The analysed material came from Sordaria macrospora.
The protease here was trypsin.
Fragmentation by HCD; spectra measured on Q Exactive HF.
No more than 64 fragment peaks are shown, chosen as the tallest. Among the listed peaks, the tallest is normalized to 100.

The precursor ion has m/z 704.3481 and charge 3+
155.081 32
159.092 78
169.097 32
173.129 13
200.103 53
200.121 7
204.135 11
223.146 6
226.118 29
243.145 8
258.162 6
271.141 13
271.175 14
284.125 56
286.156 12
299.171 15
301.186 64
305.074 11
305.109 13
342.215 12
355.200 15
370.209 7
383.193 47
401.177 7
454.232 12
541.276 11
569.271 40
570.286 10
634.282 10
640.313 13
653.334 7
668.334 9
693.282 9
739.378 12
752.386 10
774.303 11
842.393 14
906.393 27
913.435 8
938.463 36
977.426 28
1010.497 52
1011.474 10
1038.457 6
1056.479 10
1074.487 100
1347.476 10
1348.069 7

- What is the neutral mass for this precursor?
  That works out to 2110.022 Da: (m/z − 1.00728) × 3.

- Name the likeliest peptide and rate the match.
  AGAVAPADVWVPAGNTGM(+15.99)EPGK (99%)

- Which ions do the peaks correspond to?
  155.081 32 int. PG
159.092 78 immonium W
169.097 32 int. AP
173.129 13 ?
200.103 53 b3
200.121 7 ?
204.135 11 y2
223.146 6 ?
226.118 29 int. PAG
243.145 8 ?
258.162 6 int. VW-CO
271.141 13 ?
271.175 14 a4
284.125 56 int. PAD
286.156 12 int. VW
299.171 15 b4
301.186 64 y3
305.074 11 ?
305.109 13 ?
342.215 12 a5
355.200 15 ?
370.209 7 b5
383.193 47 int. PADV
401.177 7 ?
454.232 12 ?
541.276 11 ?
569.271 40 int. PADVW
570.286 10 y6-CH4SO
634.282 10 y6
640.313 13 ?
653.334 7 b8
668.334 9 int. PADVWV
693.282 9 ?
739.378 12 ?
752.386 10 b9
774.303 11 ?
842.393 14 y9-CH4SO
906.393 27 y9
913.435 8 y10-CH4SO
938.463 36 b10
977.426 28 y10
1010.497 52 ?
1011.474 10 y21-H2O++
1038.457 6 ?
1056.479 10 y11-H2O
1074.487 100 y11
1347.476 10 ?
1348.069 7 ?

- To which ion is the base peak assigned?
  The peak at m/z 1074.487 belongs to y11, i.e. the last 11 residues (PAGNTGMEPGK), charge 1+.